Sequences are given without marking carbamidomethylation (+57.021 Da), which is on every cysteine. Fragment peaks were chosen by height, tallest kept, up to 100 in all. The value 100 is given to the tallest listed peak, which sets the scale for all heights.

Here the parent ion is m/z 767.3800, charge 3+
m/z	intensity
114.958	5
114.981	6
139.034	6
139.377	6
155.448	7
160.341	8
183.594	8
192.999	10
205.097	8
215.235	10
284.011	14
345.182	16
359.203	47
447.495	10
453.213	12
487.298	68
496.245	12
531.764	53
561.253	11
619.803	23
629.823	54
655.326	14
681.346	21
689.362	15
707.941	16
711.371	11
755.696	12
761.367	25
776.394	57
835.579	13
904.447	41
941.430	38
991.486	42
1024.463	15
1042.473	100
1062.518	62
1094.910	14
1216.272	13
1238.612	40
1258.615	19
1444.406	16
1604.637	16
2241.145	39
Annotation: y3 = 359.203, y4 = 487.298, y6 = 689.362, y6^2 = 345.182, y7 = 776.394, y8 = 904.447, y9 = 991.486, y9^2 = 496.245, y10 = 1062.518, y10^2 = 531.764, y12 = 1258.615, y12^2 = 629.823, y19^3 = 681.346, b8 = 941.430, b9 = 1042.473, b11 = 1238.612, b11^2 = 619.803, b12^2 = 655.326, b9-H2O = 1024.463, p-H2O^3 = 761.367
Interpretation: EEARQPTETPVASQSSDKPSR, very likely
Modifications: none | Theoretical neutral mass: 2299.1040 Da | Error: +6.1 ppm | Intensity explained: 74% | Cleavages seen: 10 of 20 | Protein match: Cell division cycle-associated protein 3 (CDCA3, Q99618) | Neutral mass: 2299.118 Da

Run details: The sample is from Homo sapiens. Proteolytic enzyme: trypsin. The data were collected using HCD fragmentation.